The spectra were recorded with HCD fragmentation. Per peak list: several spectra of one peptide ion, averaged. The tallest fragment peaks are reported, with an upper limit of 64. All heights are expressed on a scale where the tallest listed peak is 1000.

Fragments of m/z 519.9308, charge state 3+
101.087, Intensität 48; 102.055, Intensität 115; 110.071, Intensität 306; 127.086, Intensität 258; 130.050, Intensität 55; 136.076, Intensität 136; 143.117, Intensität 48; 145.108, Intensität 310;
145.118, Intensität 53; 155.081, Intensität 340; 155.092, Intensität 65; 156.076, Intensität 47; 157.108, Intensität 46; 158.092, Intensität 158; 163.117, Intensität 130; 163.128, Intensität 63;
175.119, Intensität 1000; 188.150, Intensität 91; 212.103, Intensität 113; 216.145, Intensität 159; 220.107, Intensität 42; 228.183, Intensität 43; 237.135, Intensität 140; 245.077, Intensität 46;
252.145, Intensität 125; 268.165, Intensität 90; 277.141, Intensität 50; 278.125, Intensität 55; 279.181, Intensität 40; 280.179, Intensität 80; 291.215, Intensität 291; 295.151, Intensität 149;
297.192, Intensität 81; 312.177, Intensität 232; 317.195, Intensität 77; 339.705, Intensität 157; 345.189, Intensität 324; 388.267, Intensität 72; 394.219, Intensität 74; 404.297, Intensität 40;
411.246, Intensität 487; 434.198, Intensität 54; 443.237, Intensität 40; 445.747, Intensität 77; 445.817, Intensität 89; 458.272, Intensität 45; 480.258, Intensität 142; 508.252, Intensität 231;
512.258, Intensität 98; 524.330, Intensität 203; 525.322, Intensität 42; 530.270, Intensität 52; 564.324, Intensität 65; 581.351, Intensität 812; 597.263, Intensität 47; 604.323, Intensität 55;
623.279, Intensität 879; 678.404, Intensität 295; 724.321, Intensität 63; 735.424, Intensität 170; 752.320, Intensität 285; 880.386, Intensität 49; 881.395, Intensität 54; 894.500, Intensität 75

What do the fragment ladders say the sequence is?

For precursor m/z 519.9308 and charge 3+: neutral mass 1556.771 Da.

y ions: C-terminus first, starting mass water plus a proton (19.018):
y1 175.119: +156.101 = R
y2 312.177: +137.058 = H
y3 411.246: +99.069 = V
y4 524.330: +113.084 = L/I
y5 581.351: +57.021 = G
y6 678.404: +97.053 = P
y7 735.424: +57.020 = G
From the last y ion to the intact peptide (MH+): 822.35 = an open gap

b fragments, read from the N-terminus, starting with one proton (1.007):
b1 216.145: +215.138 = A with the terminal +144.10
b2 345.189: +129.044 = E
b3 508.252: +163.063 = Y
b4 623.279: +115.027 = D
b5 752.320: +129.041 = E
b? 880.386: +128.066 = perhaps Q, or A + G (order unknown)

Across the two ladders, b 752.320 to the complement of y 735.424: 71.04 = A

Sequence matched: [+144.1021]-AEYDEAGPGIVHR (theoretical mass 1556.771 Da). Telling L from I takes more than these masses.

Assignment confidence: 0.99
Fragment matches: 175.119 = y1, 312.177 = y2, 411.246 = y3, 524.330 = y4, 581.351 = y5, 678.404 = y6, 339.705 = y6^2+, 735.424 = y7, 216.145 = b1, 345.189 = b2, 508.252 = b3, 623.279 = b4, 752.320 = b5, 880.386 = b7, 157.108 = y1-18, 158.092 = y1-17, 295.151 = y2-17, 394.219 = y3-17, 564.324 = y5-17, 188.150 = a1, 317.195 = a2, 480.258 = a3, 724.321 = a5, 127.086 = int GP-28, 155.081 = int GP, 212.103 = int GPG, 237.135 = int VH, 245.077 = int DE, 268.165 = int PGI, 102.055 = immonium E, 110.071 = immonium H, 136.076 = immonium Y, 145.108 = whole tag, 881.395 = b7 isotope